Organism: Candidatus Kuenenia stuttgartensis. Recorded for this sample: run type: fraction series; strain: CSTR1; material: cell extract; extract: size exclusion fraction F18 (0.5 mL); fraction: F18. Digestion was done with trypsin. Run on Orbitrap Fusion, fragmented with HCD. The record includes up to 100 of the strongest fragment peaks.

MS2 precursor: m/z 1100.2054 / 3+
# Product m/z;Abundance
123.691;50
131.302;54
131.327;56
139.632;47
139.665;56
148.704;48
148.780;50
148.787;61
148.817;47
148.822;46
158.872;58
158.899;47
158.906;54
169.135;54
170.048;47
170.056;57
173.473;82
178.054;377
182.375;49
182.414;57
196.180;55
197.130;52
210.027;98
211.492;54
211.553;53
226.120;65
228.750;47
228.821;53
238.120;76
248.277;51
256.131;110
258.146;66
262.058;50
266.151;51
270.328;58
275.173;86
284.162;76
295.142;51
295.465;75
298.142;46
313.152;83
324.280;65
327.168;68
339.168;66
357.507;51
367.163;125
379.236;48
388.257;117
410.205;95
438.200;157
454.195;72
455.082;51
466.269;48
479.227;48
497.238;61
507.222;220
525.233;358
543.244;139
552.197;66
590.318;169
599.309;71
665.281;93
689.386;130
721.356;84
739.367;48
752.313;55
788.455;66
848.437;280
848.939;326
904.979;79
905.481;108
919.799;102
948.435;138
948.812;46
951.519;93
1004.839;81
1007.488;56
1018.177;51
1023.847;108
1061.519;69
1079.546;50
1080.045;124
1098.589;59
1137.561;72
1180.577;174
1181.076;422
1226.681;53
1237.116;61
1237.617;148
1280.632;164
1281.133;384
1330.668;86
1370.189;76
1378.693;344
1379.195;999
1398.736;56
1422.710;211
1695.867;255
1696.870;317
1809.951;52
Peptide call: ETGPASPVSISDFSDIPEAGDKFYVVSDIQK
How sure: 99%
Elemental formula: C147H224N34O52; Intensity explained: 62%; Cleavages seen: 16 of 30; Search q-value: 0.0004; Protein: Translation initiation factor IF-2 (infB, Q1Q1G5); Protein positions: 470-500
Peak assignments: 1379.195 (y25++ 13C), 1181.076 (y21++ 13C), 1281.133 (y23++ 13C), 525.233 (b6-H2O), 1378.693 (y25++), 848.939 (y15++ 13C), 1696.870 (y15 13C), 848.437 (y15++), 1695.867 (y15), 1180.577 (y21++), 590.318 (y5), 1280.632 (y23++), 438.200 (b5-H2O), 1237.617 (y22++ 13C), 543.244 (b6), 689.386 (y6), 367.163 (b4-H2O), 1080.045 (y19++ 13C), 388.257 (y3), 256.131 (int(TGP)), 905.481 (y16++ 13C), 951.519 (y8), 275.173 (y2), 721.356 (b8-H2O), 313.152 (int(GPAS)), 904.979 (y16++), 284.162 (int(SPV)), 238.120 (int(TGP-H2O)), 1370.189 (y25-NH3++), 599.309 (int(PVSISD)), 327.168 (int(TGPA)), 258.146 (y2-NH3), 788.455 (y7), 226.120 (int(GPA)), 1237.116 (y22++), 1098.589 (y9), 1398.736 (y12), 1226.681 (y10), 266.151 (int(SPV-H2O)), 1079.546 (y19++), 739.367 (b8), 298.142 (int(PEA))